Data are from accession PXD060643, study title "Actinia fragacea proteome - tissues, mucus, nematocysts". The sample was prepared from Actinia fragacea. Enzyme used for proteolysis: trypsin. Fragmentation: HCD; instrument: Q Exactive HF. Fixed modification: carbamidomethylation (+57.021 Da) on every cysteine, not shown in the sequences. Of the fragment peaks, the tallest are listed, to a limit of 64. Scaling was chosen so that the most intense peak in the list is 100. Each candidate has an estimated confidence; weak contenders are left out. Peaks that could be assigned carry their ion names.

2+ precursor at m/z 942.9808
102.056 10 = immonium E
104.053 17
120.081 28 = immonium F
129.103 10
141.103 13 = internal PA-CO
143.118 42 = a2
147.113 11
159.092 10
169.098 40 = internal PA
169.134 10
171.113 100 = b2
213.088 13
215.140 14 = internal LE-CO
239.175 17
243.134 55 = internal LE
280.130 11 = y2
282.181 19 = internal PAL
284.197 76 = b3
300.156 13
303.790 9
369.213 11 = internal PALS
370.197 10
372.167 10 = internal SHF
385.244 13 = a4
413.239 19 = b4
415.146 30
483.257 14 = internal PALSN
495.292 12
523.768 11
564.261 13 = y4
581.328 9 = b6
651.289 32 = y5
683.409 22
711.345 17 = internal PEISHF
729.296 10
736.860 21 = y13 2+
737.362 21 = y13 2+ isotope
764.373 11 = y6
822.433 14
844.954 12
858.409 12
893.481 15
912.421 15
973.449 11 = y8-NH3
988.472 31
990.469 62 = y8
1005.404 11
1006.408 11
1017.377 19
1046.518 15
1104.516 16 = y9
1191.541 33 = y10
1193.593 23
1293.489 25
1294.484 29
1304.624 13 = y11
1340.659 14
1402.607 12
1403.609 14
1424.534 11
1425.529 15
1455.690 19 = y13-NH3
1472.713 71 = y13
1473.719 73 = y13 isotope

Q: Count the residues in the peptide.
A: Length: 17 residues.

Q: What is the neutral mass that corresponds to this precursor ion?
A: Neutral mass = 2 × (m/z − 1.00728) = 1883.947 Da.

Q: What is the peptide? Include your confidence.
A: AVLEPALSNPEISHFFN [near certain, 99%]

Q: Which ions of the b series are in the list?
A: b2, b3, b4 and b6.